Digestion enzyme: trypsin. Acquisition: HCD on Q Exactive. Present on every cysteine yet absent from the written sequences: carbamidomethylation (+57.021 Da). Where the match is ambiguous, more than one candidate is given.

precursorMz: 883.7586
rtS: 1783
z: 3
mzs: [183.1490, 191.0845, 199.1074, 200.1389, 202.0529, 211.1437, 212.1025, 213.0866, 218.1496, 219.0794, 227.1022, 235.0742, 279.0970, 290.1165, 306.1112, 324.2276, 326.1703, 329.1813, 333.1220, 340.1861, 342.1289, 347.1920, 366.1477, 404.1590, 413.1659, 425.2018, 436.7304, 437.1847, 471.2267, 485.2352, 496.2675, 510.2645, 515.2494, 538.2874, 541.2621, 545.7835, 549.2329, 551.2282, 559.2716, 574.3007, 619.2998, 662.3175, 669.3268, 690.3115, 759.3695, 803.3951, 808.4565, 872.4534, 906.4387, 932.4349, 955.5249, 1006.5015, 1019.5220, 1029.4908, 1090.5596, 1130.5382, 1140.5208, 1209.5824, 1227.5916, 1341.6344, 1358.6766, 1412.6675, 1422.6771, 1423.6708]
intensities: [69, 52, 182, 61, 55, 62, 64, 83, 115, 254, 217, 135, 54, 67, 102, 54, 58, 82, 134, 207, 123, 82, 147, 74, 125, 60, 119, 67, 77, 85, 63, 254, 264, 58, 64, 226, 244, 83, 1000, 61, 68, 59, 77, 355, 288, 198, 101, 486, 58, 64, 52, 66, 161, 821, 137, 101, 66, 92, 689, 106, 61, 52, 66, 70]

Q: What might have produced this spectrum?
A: SM(+15.99)AKDPIIFAM(+15.99)ANPTPEIMPDEAK (prob. 99%)

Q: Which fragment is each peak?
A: 183.1490 is int(PI-CO), 191.0845 is int(M(+15.99)A-CO), 199.1074 is int(PT), 200.1389 is y2-H2O, 211.1437 is int(PI), 212.1025 is int(NP), 213.0866 is int(DP), 218.1496 is y2, 219.0794 is int(M(+15.99)A), 227.1022 is int(PE), 235.0742 is b2, 290.1165 is int(AM(+15.99)A), 306.1112 is b3, 324.2276 is int(PII), 326.1703 is int(DPI), 329.1813 is y3-H2O, 333.1220 is int(M(+15.99)AN), 340.1861 is int(PEI), 342.1289 is int(PDE), 347.1920 is y3, 366.1477 is int(FAM(+15.99)), 404.1590 is int(AM(+15.99)AN), 413.1659 is int(PDEA), 425.2018 is int(PTPE), 436.7304 is b8++, 437.1847 is int(FAM(+15.99)A), 471.2267 is int(PEIM), 485.2352 is b5-CH4SO, 510.2645 is b9++, 515.2494 is y9++, 538.2874 is int(PTPEI), 541.2621 is y5-H2O, 545.7835 is b10++, 549.2329 is b5, 559.2716 is y5, 619.2998 is b11++, 662.3175 is y12-H2O++, 669.3268 is int(PTPEIM), 690.3115 is y6, 759.3695 is b7, 803.3951 is y7, 808.4565 is b8-CH4SO, 872.4534 is b8, 932.4349 is y8, 955.5249 is b9-CH4SO, 1019.5220 is b9, 1029.4908 is y9, 1090.5596 is b10, 1130.5382 is y10, 1209.5824 is y11-H2O, 1227.5916 is y11, 1341.6344 is y12, 1358.6766 is b13-CH4SO, 1412.6675 is y13, 1422.6771 is b13, 1423.6708 is b13 isotope

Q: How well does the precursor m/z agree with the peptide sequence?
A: Taking 883.7585 as the calculated m/z, the error equals +0.1 ppm.

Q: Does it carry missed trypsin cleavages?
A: Yes: after K4 (1 in all).

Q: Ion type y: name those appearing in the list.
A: y2, y3, y5, y6, y7, y8, y9, y10, y11, y12 and y13.

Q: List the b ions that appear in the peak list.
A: b2, b3, b5, b7, b8, b9, b10, b11 and b13.